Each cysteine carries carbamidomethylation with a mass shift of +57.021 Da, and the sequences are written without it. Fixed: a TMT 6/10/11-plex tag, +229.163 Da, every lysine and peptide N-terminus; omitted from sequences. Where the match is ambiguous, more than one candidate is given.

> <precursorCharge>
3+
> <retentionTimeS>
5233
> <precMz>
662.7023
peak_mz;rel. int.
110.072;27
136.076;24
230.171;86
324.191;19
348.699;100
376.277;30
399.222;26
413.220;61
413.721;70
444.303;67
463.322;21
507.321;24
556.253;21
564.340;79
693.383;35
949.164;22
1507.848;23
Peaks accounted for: y1 +K = 376.277 | y2 +M = 507.321 | y3 +G = 564.340 | y4 +E = 693.383 | b2 +TL = 444.303 | b4++ +HD = 348.699 | b5++ +E = 413.220 | imm. H = 110.072 | intact tag = 230.171
What it could be:
* TLHDELEIIEGMK: secure, 99%
PTMs: only the fixed ones; Chemical formula: C82[13C]8H150N18[15N]2O27S; Calculated monoisotopic mass: 1985.0909 Da; Mass error: -2.9 ppm; Share of listed intensity explained: 69%; Backbone bonds with an ion: 7 of 12; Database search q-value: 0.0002; Protein: 60 kDa heat shock protein, mitochondrial (hspd1, Q803B0); Residues: 206-218; Species: Danio rerio; Residues the ladder does not order: T1-L2, H3-D4, L6-I9

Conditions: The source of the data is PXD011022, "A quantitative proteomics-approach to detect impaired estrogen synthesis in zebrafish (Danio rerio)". Origin (species): Danio rerio. Zebrafish were exposed for 21 days to the aromatase inhibitor fadrozole at 0, 0.1, 1 and 10 µg/L in a fish short-term reproduction assay to link aromatase inhibition with reproductive effects. Liver and gonad proteomes of each sex were quantified by TMT-6plex, with the dose groups and replicates pooled into one multiplexed run per tissue. Tissue homogenized in urea/thiourea/CHAPS/TEAB; TCEP reduction, iodoacetamide alkylation, overnight trypsin digestion; TMT-6plex labelling and pooling; nanoLC gradient 5–95% acetonitrile, data-dependent acquisition on Q Exactive. Conditions of this sample: material: testis; time: 21 days exposure. Proteolysis: trypsin. MS/MS acquired on Q Exactive.